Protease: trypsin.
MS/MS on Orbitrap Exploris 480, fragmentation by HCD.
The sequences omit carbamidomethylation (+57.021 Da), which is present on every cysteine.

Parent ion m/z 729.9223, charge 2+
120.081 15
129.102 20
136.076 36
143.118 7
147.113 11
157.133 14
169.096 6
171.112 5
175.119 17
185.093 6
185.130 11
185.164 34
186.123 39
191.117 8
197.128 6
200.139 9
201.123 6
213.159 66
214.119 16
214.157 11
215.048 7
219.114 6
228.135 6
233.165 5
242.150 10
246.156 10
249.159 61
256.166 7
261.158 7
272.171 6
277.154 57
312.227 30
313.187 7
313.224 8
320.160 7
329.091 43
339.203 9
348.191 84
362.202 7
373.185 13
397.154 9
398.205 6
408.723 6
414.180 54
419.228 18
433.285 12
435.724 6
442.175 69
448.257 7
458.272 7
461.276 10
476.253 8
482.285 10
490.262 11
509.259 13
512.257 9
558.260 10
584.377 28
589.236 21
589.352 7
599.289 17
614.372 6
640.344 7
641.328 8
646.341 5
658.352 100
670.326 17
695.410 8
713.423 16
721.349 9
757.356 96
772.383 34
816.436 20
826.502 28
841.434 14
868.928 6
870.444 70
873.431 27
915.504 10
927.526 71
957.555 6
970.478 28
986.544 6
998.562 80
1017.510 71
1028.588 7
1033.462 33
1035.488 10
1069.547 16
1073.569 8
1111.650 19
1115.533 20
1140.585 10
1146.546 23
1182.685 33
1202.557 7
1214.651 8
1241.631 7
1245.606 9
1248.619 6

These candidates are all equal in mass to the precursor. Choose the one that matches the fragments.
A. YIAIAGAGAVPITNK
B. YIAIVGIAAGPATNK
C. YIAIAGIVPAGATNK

Option C, YIAIAGIVPAGATNK. Tally of matched b and y ions: 10 for A, 10 for B and 12 for C.

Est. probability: 99%
Annotated peaks: 129.10 [y1-H2O], 136.08 [imm. Y], 147.11 [y1], 242.15 [int IAG], 249.16 [a2], 256.17 [int AIA], 261.16 [y2], 277.15 [b2], 313.19 [int AIAG], 348.19 [b3], 362.20 [y3], 398.21 [int PAGAT], 461.28 [b4], 490.26 [y5], 640.34 [y7-H2O], 641.33 [y7-NH3], 658.35 [y7], 927.53 [y10], 998.56 [y11], 1111.65 [y12], 1182.69 [y13]
Probably co-isolated: VLVLCTPDAEAAAK/2 at m/z 729.39, with 213.16 [b2], 312.23 [b3], 772.38 [y8], 873.43 [y9], 1033.46 [y10], 1146.55 [y11], 1245.61 [y12]